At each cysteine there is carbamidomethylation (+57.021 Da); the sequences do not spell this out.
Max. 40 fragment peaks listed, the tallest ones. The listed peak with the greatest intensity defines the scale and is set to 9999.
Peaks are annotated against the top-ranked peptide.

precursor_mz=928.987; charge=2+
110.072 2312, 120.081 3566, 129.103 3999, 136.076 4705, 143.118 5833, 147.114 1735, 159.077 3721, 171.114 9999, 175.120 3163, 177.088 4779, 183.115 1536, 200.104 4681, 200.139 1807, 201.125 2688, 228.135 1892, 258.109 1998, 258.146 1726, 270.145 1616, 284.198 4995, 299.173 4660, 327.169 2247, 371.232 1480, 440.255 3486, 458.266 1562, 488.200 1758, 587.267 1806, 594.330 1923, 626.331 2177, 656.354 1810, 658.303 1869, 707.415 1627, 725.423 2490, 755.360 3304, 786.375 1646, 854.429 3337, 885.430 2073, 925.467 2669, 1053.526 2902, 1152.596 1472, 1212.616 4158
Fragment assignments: y2 (177.088); b2 (171.114); b3 (284.198); b4 (371.232); b5 (458.266); b8 (725.423); b12 (1212.616); y2-H2O (159.077); y9-NH3 (885.430); b5-H2O (440.255); b8-H2O (707.415); a2 (143.118); internal VAS (258.146); internal VAQ (299.173); internal TEQE (488.200)
ID: AVLSSPAVTEQEVAQVASA [fairly high]
Mods: none | Elemental formula: C79H133N21O30 | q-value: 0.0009 | Residues the ladder does not order: A1-V2, P6-V8, T9-E12, V13-A17, S18-A19

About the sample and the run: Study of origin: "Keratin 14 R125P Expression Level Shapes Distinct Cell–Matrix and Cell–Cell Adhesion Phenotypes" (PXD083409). Species: Homo sapiens. Sample details: material: integrin adhesion complexes from keratinocytes; time: 72 h culture; extract: DTBP-crosslinked integrin adhesion complex isolation, in-gel trypsin digestion. Proteins were digested with trypsin. Measurements were performed with Q Exactive HF as the instrument.